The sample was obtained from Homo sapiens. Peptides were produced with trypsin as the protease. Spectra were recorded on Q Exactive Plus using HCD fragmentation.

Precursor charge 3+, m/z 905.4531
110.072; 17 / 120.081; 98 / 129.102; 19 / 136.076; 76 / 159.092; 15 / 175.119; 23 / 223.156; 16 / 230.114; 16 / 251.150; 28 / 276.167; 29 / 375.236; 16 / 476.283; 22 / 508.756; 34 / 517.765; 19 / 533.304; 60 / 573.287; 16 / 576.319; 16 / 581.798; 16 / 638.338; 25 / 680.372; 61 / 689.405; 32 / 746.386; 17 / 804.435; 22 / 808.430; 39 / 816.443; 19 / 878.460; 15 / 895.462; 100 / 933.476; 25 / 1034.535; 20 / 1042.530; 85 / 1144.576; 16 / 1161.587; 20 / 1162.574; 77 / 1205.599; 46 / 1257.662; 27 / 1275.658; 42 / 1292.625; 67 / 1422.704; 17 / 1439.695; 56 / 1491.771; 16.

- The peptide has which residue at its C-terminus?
  Arginine (R).

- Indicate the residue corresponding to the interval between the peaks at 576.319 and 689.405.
  The difference is 113.086, which corresponds to leucine or isoleucine (L/I), residue mass 113.084.

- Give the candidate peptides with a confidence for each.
  HLPN(+0.98)LLDETQIFSYFSQFGTVTR
Match probability: 95%

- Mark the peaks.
  - 110.072: Imm-H
- 120.081: Imm-F
- 136.076: Imm-Y
- 175.119: y1
- 223.156: a2
- 230.114: int TQ
- 251.150: b2
- 276.167: y2
- 375.236: y3
- 476.283: y4
- 508.756: b9-18^2+
- 517.765: b9^2+
- 533.304: y5
- 576.319: b5
- 581.798: b10^2+
- 638.338: b11^2+
- 680.372: y6
- 689.405: b6
- 746.386: b13-18^2+
- 804.435: b7
- 808.430: y7
- 895.462: y8
- 933.476: b8
- 1042.530: y9
- 1144.576: b10-18
- 1162.574: b10
- 1205.599: y10
- 1257.662: b11-18
- 1275.658: b11
- 1292.625: y11
- 1439.695: y12

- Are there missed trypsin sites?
  No, none.

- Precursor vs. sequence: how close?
  The calculated m/z equals 905.4535; accordingly, the error equals -0.5 ppm.

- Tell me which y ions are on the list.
  y1, y2, y3, y4, y5, y6, y7, y8, y9, y10, y11 and y12.